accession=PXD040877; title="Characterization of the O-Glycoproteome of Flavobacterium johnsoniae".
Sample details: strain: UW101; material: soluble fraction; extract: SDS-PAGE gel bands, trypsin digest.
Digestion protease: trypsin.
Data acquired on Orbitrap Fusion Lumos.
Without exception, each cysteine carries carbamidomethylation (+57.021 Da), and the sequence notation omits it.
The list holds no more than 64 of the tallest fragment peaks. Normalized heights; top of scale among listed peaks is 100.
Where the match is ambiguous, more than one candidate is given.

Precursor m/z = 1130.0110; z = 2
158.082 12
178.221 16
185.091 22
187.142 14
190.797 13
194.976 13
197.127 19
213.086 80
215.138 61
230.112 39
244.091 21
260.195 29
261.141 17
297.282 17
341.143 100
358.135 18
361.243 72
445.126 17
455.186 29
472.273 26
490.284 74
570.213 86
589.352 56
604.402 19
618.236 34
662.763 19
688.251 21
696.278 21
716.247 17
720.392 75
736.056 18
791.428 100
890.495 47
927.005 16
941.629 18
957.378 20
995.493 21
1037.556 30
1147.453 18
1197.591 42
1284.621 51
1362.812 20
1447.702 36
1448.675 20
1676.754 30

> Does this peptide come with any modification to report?
Modifications to report: none.

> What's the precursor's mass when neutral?
Take the m/z, subtract 1.00728, multiply what remains by 2, and you get 2258.007 Da.

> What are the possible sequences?
ELPDQNDYSCFVAMVETLK
Probability: 99%

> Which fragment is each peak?
185.091 PD-CO internal | 213.086 PD internal | 215.138 a2 | 244.091 DQ internal | 260.195 y2 | 341.143 PDQ internal | 358.135 DQN internal | 361.243 y3 | 455.186 PDQN internal | 472.273 y4-H2O | 490.284 y4 | 570.213 PDQND internal | 589.352 y5 | 720.392 y6 | 791.428 y7 | 890.495 y8 | 1037.556 y9 | 1197.591 y10 | 1284.621 y11 | 1676.754 y14